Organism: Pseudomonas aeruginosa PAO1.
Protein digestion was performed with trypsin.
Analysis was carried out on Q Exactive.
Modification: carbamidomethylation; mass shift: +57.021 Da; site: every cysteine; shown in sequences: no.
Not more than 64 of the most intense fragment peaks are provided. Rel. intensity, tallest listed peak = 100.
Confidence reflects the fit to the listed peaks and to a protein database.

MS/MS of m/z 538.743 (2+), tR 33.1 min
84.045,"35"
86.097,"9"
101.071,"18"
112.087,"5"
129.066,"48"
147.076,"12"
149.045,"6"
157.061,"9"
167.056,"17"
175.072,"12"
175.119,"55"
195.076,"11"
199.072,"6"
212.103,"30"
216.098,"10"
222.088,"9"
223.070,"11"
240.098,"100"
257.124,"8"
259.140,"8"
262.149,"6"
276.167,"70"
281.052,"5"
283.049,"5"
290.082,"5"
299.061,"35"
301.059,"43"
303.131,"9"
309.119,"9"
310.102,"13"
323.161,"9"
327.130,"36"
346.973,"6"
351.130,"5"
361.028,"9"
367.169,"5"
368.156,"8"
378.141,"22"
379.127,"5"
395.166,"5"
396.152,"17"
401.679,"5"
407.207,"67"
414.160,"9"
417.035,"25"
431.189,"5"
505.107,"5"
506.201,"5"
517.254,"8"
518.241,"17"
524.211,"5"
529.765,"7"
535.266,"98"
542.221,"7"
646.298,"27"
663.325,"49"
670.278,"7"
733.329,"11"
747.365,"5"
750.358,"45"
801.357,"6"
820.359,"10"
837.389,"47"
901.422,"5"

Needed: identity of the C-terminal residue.
R, arginine.

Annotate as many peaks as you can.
{"b2": 240.10, "y4": 535.27, "y2": 276.17, "y3": 407.21, "y1": 175.12, "y5": 663.33, "y7": 837.39, "y6": 750.36, "b3": 327.13, "a1": 84.05, "a2": 212.10, "y5-NH3": 646.30, "Q immonium": 101.07, "b4-H2O": 396.15, "y4-NH3": 518.24, "b3-NH3": 310.10, "int SS-CO": 147.08, "int SS": 175.07, "y6-NH3": 733.33, "b2-NH3": 223.07, "int QS": 216.10, "y7-NH3": 820.36, "int SS-H2O": 157.06, "b4": 414.16, "y5-H2O^2": 323.16, "b2-H2O": 222.09, "b3-H2O": 309.12, "int QSS": 303.13, "y4-H2O": 517.25, "int QQ": 257.12, "y2-NH3": 259.14, "b5": 542.22, "b6": 670.28, "b5-H2O": 524.21, "int QSSQ": 431.19, "R-NH3 immonium": 112.09, "y6-NH3^2": 367.17}

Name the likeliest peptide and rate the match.
(-17.03)-QQSSQQMTR
Confidence: 0.99

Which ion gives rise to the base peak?
Identity of m/z 240.098: b2 - the first 2 residues (QQ), charge 1+.

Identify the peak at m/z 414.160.
The peak at m/z 414.160 belongs to b4, i.e. the first 4 residues (QQSS), charge 1+.

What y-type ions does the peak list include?
y1, y2, y3, y4, y5, y6 and y7.

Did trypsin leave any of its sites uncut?
It has none.